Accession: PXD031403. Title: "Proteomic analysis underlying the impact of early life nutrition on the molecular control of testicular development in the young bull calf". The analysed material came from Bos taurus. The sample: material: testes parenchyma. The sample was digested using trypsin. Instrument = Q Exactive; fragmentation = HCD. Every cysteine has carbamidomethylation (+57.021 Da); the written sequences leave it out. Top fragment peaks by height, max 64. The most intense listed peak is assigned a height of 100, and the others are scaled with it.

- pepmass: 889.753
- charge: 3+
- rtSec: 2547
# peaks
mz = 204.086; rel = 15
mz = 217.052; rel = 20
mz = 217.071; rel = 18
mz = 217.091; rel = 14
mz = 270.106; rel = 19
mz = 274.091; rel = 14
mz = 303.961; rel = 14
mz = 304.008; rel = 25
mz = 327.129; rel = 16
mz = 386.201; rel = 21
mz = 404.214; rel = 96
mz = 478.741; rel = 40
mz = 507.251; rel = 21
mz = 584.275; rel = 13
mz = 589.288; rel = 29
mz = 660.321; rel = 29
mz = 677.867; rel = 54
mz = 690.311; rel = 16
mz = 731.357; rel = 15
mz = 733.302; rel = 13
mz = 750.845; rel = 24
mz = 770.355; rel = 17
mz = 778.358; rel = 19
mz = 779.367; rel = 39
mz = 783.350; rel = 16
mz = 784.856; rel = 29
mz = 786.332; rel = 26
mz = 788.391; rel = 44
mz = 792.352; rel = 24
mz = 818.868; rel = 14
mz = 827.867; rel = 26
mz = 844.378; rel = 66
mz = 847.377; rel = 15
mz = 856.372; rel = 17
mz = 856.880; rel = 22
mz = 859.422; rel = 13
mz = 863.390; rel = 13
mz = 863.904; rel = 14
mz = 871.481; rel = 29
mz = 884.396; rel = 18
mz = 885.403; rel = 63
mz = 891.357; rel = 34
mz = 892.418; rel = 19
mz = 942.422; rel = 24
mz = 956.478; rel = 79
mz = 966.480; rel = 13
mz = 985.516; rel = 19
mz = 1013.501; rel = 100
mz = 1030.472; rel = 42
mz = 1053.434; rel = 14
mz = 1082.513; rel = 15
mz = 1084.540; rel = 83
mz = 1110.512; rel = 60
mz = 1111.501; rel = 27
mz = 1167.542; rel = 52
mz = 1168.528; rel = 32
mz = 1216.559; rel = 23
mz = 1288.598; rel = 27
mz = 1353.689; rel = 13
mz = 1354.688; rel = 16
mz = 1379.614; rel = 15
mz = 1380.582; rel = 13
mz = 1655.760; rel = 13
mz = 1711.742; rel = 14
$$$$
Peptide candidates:
1) RSTAP(ox)AREAGAPGGMGSLQPPGEEGDR (doubtful, 35%)
2) something else (leaning, 65%)
Precursor neutral mass: 2666.237 Da
Assigned peaks:
386.20	internal GSLQ
478.74	b(9)++
507.25	b(10)++
783.35	y(16)-H2O++
792.35	y(16)++
818.87	y(17)-H2O++
827.87	y(17)++
847.38	y(18)-H2O++
856.37	y(8)
956.48	b(9)
1013.50	b(10)
1084.54	b(11)
1711.74	y(18)